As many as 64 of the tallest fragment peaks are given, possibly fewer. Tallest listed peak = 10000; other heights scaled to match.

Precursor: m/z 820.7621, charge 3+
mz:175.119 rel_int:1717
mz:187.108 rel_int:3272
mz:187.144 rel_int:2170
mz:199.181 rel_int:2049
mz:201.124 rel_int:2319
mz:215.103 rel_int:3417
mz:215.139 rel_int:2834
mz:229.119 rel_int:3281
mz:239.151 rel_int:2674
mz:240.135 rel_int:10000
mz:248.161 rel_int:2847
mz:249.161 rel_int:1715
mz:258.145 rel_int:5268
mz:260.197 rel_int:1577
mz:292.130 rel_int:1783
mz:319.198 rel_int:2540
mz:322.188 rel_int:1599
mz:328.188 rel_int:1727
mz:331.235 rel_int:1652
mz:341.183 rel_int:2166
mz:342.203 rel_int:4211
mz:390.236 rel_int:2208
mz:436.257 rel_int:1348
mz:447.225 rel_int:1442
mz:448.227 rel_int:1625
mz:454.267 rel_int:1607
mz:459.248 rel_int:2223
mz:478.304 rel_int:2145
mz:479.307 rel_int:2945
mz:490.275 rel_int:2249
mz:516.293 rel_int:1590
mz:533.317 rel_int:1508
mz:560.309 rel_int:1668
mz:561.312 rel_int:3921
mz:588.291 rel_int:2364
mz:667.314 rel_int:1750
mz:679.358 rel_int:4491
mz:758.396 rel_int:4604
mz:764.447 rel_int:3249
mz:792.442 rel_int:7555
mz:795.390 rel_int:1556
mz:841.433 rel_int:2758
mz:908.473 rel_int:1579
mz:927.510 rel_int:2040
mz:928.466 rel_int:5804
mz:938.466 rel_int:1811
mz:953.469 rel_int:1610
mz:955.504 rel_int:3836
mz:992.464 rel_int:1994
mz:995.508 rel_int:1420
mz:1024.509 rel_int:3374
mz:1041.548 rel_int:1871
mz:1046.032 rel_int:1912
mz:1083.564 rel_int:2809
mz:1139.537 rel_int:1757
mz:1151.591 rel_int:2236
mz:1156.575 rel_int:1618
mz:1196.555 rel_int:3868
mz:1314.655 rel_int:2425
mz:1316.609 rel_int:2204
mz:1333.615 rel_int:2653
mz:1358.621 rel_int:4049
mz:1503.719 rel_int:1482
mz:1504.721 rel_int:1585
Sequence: GSIITLSSVVGLHGN[Deamidated]AGQTNYAATK 0.90
Elemental formula: C106H174N30O37
Calculated mass: 2459.2656 Da
Matched intensity: 28%
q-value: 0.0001
Protein: 3-oxoacyl-[acyl-carrier-protein] reductase (fabG, D5RE93)
Protein positions: 131-155
Measured neutral mass: 2459.264 Da
Order not fixed by the main ion series: G1-I3, I4-L6, S7-V10, G11-L12, G17-Y21, T24-K25
Peaks accounted for: 187.108 y4-NH3²⁺, 240.135 b3-H2O, 248.161 y2, 258.145 b3, 319.198 y3, 390.236 y4, 454.267 b5-H2O, 667.314 y13²⁺, 938.466 y19²⁺, 953.469 y9, 1024.509 y10, 1139.537 y11, 1196.555 y12, 1333.615 y13, 1503.719 y15, 1504.721 y15 iso1

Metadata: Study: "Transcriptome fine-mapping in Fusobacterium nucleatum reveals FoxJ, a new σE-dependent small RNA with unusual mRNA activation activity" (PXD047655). Derived from Fusobacterium nucleatum subsp. nucleatum ATCC 23726. Sample conditions: strain: ATCC 23726; material: cells; genome: NZ_CP028109.1. Protease: trypsin. These are HCD spectra acquired on Orbitrap Fusion.